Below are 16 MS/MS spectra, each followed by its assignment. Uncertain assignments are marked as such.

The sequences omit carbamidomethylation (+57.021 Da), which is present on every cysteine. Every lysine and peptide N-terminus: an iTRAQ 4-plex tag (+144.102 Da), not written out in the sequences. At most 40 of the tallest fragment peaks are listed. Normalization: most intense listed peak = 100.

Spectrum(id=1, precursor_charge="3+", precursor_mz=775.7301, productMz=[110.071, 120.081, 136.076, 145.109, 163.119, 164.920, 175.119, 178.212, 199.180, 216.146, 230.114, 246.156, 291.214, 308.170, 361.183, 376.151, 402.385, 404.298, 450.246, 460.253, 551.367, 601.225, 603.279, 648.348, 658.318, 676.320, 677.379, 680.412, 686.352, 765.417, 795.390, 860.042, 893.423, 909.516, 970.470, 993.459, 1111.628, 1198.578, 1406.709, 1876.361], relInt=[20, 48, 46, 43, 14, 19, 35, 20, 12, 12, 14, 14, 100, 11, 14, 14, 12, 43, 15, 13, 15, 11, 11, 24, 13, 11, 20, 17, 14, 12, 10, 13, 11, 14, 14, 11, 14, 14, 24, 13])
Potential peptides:
1) ESVESFSTLYETQEFLK (prob. 0.98)
Theoretical neutral mass: 2324.1667 Da | Precursor error: +0.7 ppm | Share of listed intensity explained: 52%
Labelled peaks: y(1) 291.214, y(2) 404.298, y(3) 551.367, y(4) 680.412, y(6) 909.516, b(2) 361.183, b(3) 460.253, b(5) 676.320, b(5)-H2O 658.318, b(8)-H2O 993.459, a(1) 246.156, int. TQ 230.114, imm(F) 120.081, imm(Y) 136.076, intact tag 145.109

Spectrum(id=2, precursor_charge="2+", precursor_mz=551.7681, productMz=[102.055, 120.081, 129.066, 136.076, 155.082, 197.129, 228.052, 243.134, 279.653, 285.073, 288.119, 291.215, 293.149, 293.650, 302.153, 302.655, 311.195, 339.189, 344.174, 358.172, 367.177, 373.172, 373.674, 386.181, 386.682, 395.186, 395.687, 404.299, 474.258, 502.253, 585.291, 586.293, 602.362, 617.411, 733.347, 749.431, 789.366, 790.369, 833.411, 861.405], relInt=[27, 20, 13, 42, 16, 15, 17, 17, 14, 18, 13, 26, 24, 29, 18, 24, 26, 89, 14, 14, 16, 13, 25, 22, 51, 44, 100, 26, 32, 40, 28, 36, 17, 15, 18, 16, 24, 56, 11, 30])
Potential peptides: unknown

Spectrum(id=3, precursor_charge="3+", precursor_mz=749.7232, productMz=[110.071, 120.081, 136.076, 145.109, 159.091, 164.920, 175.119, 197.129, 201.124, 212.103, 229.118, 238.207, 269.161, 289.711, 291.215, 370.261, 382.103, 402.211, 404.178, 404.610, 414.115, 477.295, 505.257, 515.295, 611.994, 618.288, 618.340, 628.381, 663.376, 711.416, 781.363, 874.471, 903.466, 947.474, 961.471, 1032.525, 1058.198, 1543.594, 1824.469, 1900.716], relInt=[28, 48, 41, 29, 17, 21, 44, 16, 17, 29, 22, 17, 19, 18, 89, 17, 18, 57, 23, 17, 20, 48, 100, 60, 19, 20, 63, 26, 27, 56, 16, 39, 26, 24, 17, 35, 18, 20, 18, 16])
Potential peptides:
1) AGEIITVLDDSDPNWWK (prob. 0.90)
Theoretical neutral mass: 2246.1463 Da | Precursor error: +0.7 ppm | Share of listed intensity explained: 36%
Labelled peaks: y(1) 291.215, y(2) 477.295, y(3) 663.376, y(5) 874.471, b(3) 402.211, b(4) 515.295, b(5) 628.381, b(6)-H2O 711.416, imm(W) 159.091, intact tag 145.109

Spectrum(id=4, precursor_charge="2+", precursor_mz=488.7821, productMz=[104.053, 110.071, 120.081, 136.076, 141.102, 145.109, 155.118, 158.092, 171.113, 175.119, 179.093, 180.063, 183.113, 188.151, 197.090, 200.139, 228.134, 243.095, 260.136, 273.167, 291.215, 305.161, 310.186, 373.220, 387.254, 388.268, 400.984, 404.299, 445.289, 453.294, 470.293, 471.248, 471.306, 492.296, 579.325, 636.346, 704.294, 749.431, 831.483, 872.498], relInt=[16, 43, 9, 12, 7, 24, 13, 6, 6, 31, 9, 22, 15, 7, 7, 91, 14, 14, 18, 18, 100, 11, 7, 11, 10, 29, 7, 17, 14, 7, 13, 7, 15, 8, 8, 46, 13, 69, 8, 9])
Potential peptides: not identified

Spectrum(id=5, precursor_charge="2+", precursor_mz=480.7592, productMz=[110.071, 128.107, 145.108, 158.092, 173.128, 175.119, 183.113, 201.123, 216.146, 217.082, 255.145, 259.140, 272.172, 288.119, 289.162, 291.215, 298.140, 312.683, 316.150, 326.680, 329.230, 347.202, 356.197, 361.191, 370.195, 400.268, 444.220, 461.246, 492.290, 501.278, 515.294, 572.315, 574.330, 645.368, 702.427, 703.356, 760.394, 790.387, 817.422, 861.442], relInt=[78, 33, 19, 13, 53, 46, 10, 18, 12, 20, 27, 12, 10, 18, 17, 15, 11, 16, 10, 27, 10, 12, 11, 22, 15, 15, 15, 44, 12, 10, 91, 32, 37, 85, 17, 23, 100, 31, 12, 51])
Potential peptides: no reliable match

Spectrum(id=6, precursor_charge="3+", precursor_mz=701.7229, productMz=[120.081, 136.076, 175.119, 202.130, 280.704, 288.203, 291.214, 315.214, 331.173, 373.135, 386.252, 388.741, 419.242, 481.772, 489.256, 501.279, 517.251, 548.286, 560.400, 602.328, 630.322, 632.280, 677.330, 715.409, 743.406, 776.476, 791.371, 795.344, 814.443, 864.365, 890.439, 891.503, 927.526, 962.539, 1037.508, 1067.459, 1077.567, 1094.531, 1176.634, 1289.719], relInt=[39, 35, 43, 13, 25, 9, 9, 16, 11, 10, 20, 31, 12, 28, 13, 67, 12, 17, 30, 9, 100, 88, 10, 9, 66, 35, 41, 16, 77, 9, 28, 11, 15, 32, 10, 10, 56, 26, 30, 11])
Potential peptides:
1) GLADELALVDADTNKLR isolated at M+1 (prob. 0.90)
Theoretical neutral mass: 2101.1623 Da | Share of listed intensity explained: 44%
Labelled peaks: y(1) 175.119, y(2) 288.203, y(3) 560.400, y(3)^2 280.704, b(1) 202.130, b(2) 315.214, b(3) 386.252, b(4) 501.279, b(5) 630.322, b(6) 743.406, b(7) 814.443, b(8) 927.526, a(5) 602.328, a(6) 715.409

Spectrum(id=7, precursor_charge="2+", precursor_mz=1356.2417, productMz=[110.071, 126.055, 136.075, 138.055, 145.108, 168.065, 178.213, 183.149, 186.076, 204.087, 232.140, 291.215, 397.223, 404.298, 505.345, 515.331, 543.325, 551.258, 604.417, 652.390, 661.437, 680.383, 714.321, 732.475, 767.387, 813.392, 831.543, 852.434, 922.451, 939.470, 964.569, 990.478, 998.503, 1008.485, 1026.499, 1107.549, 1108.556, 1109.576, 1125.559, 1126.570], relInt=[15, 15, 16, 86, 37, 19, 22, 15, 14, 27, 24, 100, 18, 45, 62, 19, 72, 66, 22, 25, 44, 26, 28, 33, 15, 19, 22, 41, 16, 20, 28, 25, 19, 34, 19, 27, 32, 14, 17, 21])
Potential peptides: unassigned

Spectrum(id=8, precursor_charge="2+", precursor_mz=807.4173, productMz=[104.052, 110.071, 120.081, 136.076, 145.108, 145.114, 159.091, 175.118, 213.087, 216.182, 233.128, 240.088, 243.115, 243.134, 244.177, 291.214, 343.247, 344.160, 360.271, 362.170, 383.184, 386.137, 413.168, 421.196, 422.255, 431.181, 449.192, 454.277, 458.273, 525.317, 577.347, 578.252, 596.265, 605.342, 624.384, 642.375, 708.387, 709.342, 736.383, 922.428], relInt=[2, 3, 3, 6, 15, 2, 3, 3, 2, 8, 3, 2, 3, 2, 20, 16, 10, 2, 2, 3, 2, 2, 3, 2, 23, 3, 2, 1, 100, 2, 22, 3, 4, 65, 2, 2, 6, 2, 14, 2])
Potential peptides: no reliable match

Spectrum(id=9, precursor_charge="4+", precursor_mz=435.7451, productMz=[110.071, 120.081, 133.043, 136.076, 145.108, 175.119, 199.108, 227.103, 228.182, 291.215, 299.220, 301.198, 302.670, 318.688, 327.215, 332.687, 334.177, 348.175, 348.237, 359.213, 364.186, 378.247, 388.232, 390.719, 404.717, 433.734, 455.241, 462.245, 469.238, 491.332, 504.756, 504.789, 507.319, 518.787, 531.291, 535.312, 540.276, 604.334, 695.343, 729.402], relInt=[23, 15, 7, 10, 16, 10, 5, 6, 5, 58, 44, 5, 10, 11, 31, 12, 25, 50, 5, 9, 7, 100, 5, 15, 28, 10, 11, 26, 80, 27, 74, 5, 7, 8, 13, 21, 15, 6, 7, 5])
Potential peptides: no confident match

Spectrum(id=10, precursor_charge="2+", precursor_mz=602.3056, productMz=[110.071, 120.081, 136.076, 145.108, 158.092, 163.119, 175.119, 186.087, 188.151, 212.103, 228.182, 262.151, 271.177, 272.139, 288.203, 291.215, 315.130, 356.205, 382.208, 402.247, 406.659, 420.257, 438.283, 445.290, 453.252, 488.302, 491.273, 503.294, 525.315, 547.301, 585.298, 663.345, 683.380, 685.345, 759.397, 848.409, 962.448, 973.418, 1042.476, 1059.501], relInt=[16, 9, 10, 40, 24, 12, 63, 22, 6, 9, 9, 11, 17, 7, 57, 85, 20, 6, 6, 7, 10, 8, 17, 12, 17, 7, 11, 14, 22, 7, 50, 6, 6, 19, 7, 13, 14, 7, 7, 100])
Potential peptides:
1) LTCCSFK (prob. 0.80)
2) something else (prob. 0.20)
Labelled peaks: y(1) 291.215, y(2) 438.283, y(3) 525.315, y(4) 685.345, a(3) 491.273, imm(F) 120.081, intact tag 145.108

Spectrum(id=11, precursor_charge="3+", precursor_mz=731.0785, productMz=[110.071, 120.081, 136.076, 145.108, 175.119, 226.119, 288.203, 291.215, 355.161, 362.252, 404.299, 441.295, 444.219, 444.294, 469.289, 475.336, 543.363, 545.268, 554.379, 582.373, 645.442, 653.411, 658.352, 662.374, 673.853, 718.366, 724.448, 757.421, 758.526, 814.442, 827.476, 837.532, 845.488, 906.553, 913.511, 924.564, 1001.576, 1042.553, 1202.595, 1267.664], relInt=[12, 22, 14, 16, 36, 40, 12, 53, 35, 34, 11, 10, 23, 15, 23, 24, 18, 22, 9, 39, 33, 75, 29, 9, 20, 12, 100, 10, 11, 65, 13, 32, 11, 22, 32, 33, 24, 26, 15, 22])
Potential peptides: unknown

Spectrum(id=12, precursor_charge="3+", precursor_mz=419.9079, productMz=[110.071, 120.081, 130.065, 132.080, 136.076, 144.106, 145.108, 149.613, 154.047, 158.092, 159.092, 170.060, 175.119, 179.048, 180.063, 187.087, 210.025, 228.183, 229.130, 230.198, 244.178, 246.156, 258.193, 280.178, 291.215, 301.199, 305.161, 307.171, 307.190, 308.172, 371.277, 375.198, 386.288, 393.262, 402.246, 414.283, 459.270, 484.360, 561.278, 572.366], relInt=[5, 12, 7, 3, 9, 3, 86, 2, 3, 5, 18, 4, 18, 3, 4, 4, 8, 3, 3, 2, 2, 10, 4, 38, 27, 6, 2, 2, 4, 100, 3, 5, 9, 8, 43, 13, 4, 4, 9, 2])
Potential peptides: not identified

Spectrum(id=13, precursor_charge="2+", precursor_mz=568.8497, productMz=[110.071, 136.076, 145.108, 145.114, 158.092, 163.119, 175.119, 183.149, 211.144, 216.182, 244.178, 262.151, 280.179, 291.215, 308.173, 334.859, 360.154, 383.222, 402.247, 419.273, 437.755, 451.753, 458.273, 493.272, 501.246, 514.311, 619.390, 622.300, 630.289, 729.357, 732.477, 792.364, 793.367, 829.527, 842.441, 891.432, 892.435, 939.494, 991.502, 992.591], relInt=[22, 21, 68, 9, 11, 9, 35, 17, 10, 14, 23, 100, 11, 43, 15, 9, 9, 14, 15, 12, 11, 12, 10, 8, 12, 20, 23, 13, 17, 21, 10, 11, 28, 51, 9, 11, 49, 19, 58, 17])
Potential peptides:
1) YPLSLQK (prob. 0.85)
2) something else (prob. 0.15)
Theoretical neutral mass: 1135.6845 Da | Precursor error: +0.3 ppm | Share of listed intensity explained: 31%
Labelled peaks: y(1) 291.215, y(2) 419.273, y(4) 619.390, y(5) 732.477, y(6) 829.527, b(1) 308.173, y(2)-NH3 402.247, a(1) 280.179, imm(Y) 136.076, intact tag 145.108

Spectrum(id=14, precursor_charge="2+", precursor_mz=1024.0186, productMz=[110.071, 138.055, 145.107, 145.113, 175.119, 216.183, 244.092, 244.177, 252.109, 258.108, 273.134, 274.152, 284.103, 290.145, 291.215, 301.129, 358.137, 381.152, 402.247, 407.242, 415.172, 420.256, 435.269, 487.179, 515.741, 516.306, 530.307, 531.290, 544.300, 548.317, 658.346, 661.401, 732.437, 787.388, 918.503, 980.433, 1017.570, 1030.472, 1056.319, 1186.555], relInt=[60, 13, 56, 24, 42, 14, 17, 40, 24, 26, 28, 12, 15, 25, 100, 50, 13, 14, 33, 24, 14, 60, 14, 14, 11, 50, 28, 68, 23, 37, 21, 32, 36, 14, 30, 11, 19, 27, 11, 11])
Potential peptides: not identified

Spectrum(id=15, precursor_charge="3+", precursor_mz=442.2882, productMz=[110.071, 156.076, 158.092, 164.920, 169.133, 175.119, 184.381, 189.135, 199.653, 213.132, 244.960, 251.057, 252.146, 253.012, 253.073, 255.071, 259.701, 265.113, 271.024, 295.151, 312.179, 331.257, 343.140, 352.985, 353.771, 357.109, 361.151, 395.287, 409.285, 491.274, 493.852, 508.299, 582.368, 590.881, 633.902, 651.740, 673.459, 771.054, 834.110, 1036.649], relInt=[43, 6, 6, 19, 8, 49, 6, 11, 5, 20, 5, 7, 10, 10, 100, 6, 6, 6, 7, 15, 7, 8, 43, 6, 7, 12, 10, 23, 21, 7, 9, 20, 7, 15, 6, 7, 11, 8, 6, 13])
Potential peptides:
1) KKQPVHR (prob. 0.60)
2) something else (prob. 0.40)
Labelled peaks: y(1) 175.119, y(2) 312.179, y(4) 508.299, b(3)^2 409.285, y(1)-NH3 158.092, y(2)-NH3 295.151, y(4)-NH3 491.274, imm(H) 110.071

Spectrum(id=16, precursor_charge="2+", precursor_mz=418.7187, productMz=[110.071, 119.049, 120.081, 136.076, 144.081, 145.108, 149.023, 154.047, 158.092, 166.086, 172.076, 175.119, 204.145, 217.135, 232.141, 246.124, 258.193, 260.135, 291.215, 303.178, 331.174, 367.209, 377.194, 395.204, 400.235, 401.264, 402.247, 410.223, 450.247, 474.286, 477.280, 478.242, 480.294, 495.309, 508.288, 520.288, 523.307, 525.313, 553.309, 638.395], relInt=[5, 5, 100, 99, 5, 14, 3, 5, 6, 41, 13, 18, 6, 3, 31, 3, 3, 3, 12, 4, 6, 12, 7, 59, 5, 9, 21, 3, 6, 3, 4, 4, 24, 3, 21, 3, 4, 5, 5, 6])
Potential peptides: unknown

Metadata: The sample material stems from Mus musculus. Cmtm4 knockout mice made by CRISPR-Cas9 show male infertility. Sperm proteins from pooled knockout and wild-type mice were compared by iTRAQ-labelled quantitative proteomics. Experimental condition: material: sperm; itraq mix: Cmtm4 knockout and wild type. The proteins underwent trypsin digestion. Instrument used: Q Exactive.